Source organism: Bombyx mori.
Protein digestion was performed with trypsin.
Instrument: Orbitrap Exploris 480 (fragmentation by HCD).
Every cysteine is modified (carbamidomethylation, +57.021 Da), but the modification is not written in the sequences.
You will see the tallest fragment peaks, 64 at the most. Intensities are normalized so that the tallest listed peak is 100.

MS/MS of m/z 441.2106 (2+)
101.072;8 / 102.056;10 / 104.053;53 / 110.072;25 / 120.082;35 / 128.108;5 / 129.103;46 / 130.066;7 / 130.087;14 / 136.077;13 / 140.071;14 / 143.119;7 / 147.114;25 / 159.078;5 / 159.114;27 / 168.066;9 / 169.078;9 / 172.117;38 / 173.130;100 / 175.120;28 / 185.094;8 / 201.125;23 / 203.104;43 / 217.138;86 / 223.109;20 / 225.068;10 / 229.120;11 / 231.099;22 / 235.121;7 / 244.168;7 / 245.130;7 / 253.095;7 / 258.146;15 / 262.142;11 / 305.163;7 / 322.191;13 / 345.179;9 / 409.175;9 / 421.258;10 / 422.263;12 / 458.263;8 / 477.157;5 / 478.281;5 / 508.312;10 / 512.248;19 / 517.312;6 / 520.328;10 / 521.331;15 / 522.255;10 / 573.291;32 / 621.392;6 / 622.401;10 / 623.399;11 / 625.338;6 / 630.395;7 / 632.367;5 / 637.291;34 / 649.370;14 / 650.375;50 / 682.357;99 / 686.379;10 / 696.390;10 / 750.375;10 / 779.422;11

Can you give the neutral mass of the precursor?
The calculation (m/z − 1.00728) × 2 returns 880.407 Da.

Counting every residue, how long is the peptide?
7 amino acid residues.

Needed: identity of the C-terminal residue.
That is lysine (K).

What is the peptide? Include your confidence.
MIDLM(ox)DK (confidence 99%)

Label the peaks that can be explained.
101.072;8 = ? / 102.056;10 = ? / 104.053;53 = imm(M) / 110.072;25 = ? / 120.082;35 = ? / 128.108;5 = ? / 129.103;46 = y(1)-H2O / 130.066;7 = ? / 130.087;14 = y(1)-NH3 / 136.077;13 = ? / 140.071;14 = ? / 143.119;7 = ? / 147.114;25 = y(1) / 159.078;5 = ? / 159.114;27 = ? / 168.066;9 = ? / 169.078;9 = ? / 172.117;38 = ? / 173.130;100 = ? / 175.120;28 = ? / 185.094;8 = ? / 201.125;23 = ? / 203.104;43 = ? / 217.138;86 = a(2) / 223.109;20 = ? / 225.068;10 = ? / 229.120;11 = ? / 231.099;22 = ? / 235.121;7 = ? / 244.168;7 = ? / 245.130;7 = b(2) / 253.095;7 = ? / 258.146;15 = ? / 262.142;11 = y(2) / 305.163;7 = ? / 322.191;13 = ? / 345.179;9 = y(3)-CH4SO / 409.175;9 = y(3) / 421.258;10 = ? / 422.263;12 = ? / 458.263;8 = ? / 477.157;5 = ? / 478.281;5 = ? / 508.312;10 = ? / 512.248;19 = ? / 517.312;6 = ? / 520.328;10 = ? / 521.331;15 = ? / 522.255;10 = ? / 573.291;32 = y(5)-CH4SO / 621.392;6 = ? / 622.401;10 = ? / 623.399;11 = ? / 625.338;6 = ? / 630.395;7 = ? / 632.367;5 = ? / 637.291;34 = y(5) / 649.370;14 = ? / 650.375;50 = ? / 682.357;99 = ? / 686.379;10 = y(6)-CH4SO / 696.390;10 = ? / 750.375;10 = y(6) / 779.422;11 = ?
Probable co-eluting peptide: SIGLSYSR, 2+, precursor 441.74. Ions: y(1) 175.120, b(2) 201.125, b(3) 258.146, b(5) 458.263, y(4) 512.248, y(5) 625.338, y(6) 682.357